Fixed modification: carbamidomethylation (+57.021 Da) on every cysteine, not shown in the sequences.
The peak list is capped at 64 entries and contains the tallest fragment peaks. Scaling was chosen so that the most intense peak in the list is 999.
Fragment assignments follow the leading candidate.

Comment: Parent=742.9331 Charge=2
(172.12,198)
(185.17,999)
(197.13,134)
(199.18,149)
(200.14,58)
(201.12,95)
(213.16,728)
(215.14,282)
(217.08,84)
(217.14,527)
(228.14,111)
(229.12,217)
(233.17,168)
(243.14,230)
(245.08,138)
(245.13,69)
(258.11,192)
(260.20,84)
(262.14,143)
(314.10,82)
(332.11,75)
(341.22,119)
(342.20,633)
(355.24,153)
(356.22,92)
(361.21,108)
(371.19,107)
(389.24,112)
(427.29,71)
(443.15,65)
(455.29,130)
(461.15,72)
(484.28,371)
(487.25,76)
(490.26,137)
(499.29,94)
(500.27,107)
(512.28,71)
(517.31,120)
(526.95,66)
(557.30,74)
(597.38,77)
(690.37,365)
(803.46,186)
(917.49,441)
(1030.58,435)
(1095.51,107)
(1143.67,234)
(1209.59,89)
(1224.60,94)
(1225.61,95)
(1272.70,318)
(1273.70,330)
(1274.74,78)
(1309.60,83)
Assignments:
- y2 +DK, 262.14
- y3 +V, 361.21
- y4 +E, 490.26
- y6 +SL, 690.37
- y7 +L, 803.46
- y8 +N, 917.49
- y9 +I, 1030.58
- y10 +I, 1143.67
- y11 +E, 1272.70
- b2 +IV, 213.16
- b3 +E, 342.20
- b4 +I, 455.29
- a2, 185.17
- a4, 427.29
- int(IN-CO), 200.14
- int(LS), 201.12
- int(EI-CO), 215.14
- int(IN), 228.14
- int(VE), 229.12
- int(EI), 243.14
- int(IIN), 341.22
- int(EII), 356.22
Best match: IVEIINLSLEVDK
Confidence: 99%
PTMs: none | Matched intensity: 59% | Precursor neutral mass: 1483.852 Da

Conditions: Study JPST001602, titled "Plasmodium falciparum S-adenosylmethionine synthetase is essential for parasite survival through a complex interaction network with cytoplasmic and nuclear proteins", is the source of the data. Experimental condition: organism: Plasmodium falciparum; strain: NF54; extract: streptavidin pull-down of biotinylated proteins; method: nanoLC-MS/MS Orbitrap Exploris 480 DDA positive mode. The proteins underwent trypsin digestion. The peptide ions were fragmented by HCD.